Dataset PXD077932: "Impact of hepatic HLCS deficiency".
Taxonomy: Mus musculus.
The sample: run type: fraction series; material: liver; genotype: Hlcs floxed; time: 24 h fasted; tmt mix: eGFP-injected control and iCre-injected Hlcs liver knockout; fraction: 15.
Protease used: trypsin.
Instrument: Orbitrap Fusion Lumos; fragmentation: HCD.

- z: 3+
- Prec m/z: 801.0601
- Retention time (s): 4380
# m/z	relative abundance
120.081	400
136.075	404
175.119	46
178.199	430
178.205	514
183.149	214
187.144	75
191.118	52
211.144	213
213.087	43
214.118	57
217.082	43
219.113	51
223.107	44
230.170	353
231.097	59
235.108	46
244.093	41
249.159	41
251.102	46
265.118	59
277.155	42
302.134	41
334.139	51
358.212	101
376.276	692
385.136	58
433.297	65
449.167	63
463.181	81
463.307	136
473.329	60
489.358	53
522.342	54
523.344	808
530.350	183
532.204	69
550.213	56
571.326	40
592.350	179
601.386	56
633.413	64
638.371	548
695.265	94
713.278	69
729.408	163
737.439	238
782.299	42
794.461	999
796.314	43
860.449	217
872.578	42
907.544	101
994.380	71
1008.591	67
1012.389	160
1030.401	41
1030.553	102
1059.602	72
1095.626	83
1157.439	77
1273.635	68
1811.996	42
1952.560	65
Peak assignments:
794.461  y5
523.344  y2
376.276  y1
638.371  y3
136.075  Imm-Y
120.081  Imm-F
230.170  intact tag
737.439  y4
1012.389  b9-H2O
907.544  y6
695.265  b6-H2O
1095.626  y8
532.204  b5-H2O
713.278  b6
1008.591  y7
449.167  b4
231.097  int TE
265.118  int TY
550.213  b5
191.118  a2
219.113  b2
334.139  b3
251.102  int SY
223.107  int SY-CO
796.314  b7-H2O
213.087  int TE-H2O
217.082  int DT
277.155  int YI
249.159  int YI-CO
1030.401  b9
Best match: FADDTYTESYISTIGVDFK(+229.16)
Reliability: confident, 99%
Modifications: a TMT 6/10/11-plex tag on K19; Molecular formula: C107[13C]4H162N21[15N]O37; Calculated monoisotopic mass: 2400.1576 Da; Precursor mass error: +0.4 ppm; Explained intensity: 61%; Bond coverage: 14 of 18; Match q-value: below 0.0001; Stretches of unproven order: F1-A2, T7-S9, Y10-I11